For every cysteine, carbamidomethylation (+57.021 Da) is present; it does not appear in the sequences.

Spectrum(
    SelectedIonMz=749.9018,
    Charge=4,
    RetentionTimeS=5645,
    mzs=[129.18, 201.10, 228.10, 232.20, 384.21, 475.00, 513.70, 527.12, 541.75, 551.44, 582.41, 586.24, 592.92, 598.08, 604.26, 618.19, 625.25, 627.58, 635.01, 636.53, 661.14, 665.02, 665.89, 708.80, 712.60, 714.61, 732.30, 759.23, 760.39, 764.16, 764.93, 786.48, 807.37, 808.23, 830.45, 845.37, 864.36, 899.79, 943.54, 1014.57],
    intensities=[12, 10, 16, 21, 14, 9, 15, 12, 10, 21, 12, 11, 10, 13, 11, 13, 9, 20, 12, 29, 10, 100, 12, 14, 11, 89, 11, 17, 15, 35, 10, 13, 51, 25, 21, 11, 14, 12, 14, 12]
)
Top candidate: VKQPSGTLSTAEAISVVGSGLALAAHFGDGR [almost certain, 99%]
Elemental formula: C130H214N38O43
Monoisotopic mass: 2995.5727 Da
Intensity explained: 53%
Cleavages seen: 13 of 30
Order not fixed by the main ion series: V1-K2, Q3-E12, G18-S19, G20-L21, A24-H26, F27-D29, G30-R31
Identified fragments:
b2+ 228.10
y2+ 232.20
y5+ 551.44
y12++ 592.92
y14++ 665.02
y15++ 714.61
y16++ 764.16
y17++ 807.37
y8+ 830.45
y18++ 864.36
y19++ 899.79
y9+ 943.54
y10+ 1014.57

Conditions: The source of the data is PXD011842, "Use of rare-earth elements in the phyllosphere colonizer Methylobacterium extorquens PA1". Sample origin: Methylorubrum extorquens PA1. The sample: strain: PA1; material: bacterial cells. enzyme=trypsin. Mass spectrometer Orbitrap Fusion, fragmentation HCD. The fragment scans are low resolution (about ±0.5 m/z).